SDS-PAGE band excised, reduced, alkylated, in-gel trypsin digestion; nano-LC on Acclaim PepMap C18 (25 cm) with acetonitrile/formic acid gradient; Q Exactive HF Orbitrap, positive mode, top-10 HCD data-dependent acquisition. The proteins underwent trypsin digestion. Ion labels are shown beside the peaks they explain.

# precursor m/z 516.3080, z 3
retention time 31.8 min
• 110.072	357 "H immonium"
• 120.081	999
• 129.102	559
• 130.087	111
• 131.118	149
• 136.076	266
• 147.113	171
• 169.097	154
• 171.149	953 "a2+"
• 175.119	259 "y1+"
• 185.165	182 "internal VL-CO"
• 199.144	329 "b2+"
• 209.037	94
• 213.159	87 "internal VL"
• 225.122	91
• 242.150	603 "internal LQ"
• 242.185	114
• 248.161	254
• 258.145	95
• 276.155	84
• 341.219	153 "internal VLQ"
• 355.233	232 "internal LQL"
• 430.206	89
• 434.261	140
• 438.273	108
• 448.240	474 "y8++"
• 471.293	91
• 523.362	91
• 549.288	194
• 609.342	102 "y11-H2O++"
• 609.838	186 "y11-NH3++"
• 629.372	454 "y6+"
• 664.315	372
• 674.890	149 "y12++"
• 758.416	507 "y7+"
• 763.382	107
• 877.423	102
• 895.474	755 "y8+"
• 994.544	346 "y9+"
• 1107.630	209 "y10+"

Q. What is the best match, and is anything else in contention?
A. VVLQLVHEGGNLIR
Chance of being right: 0.99